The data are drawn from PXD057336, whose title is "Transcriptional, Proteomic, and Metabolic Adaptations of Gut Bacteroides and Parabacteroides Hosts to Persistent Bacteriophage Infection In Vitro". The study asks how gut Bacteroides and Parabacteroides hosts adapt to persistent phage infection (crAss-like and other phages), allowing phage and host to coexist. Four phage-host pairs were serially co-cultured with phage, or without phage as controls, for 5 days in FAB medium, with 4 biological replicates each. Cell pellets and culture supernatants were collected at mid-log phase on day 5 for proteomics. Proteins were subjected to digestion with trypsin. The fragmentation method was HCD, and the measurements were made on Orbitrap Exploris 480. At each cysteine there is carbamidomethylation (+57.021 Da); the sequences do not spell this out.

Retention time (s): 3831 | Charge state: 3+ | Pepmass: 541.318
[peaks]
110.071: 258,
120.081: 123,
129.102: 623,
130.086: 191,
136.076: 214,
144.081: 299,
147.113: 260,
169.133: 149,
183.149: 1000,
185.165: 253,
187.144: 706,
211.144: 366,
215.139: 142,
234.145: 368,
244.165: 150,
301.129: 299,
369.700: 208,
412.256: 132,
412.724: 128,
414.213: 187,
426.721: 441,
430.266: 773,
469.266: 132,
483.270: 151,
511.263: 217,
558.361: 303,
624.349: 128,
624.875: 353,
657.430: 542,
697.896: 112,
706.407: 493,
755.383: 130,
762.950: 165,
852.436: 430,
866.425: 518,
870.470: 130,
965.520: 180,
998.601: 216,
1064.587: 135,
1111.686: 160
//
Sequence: PIYHINNIVKPVSK (high)
Modified residues: none | Chemical formula: C76H124N20O19 | Theoretical neutral mass: 1620.9352 Da | Intensity explained: 76% | Bonds covered: 12 of 13 | Organism: Bacteroides intestinalis | Observed mass: 1620.932 Da | Specificity: one end was not made by the enzyme
Peaks accounted for: 183.149 [a2], 430.266 [y4], 129.102 [y1-H2O], 657.430 [y6], 706.407 [y12^2+], 426.721 [b7^2+], 852.436 [b7], 234.145 [y2], 211.144 [b2], 624.875 [y11^2+], 558.361 [y5], 301.129 [internal YH], 147.113 [y1], 110.071 [imm H], 511.263 [b4], 998.601 [y9], 136.076 [imm Y], 369.700 [b6^2+], 130.086 [y1-NH3], 414.213 [internal IYH], 965.520 [b8], 762.950 [y13^2+], 1111.686 [y10], 483.270 [a4], 1064.587 [b9], 412.256 [y4-H2O], 624.349 [b5], 697.896 [y12-NH3^2+]